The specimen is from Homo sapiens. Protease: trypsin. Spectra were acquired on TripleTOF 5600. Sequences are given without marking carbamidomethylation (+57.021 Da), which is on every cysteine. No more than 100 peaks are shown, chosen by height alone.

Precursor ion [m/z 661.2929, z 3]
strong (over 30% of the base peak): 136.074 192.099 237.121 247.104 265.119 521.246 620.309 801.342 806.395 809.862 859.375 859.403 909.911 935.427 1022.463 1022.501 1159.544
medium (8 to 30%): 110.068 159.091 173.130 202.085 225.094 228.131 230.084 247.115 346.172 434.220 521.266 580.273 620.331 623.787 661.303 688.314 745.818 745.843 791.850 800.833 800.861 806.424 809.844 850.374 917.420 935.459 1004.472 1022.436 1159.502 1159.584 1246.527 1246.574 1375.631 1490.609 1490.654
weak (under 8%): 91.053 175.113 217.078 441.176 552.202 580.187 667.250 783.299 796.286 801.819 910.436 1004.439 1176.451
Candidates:
#1 YTVQDESHSEWVSCVR (confidence 99%)
Theoretical neutral mass: 1980.8636 Da | Matched intensity: 63% | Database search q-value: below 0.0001 | Protein match: Small ribosomal subunit protein RACK1 (RACK1, P63244) | Measured neutral mass: 1980.857 Da
Identified fragments: 434.220 = y3 | 521.246 = y4 | 620.309 = y5 | 806.395 = y6 | 935.427 = y7 | 1022.463 = y8 | 1159.544 = y9 | 580.273 = y9(2+) | 1246.574 = y10 | 623.787 = y10(2+) | 1375.631 = y11 | 688.314 = y11(2+) | 1490.654 = y12 | 745.818 = y12(2+) | 809.844 = y13(2+) | 859.375 = y14(2+) | 909.911 = y15(2+) | 265.119 = b2 | 917.420 = y7-H2O | 1004.472 = y8-H2O | 800.833 = y13-H2O(2+) | 801.342 = y13-NH3(2+) | 850.374 = y14-H2O(2+) | 247.104 = b2-H2O | 346.172 = b3-H2O | 237.121 = a2 | 441.176 = internal-ESHS | 136.074 = imm. Y | 159.091 = imm. W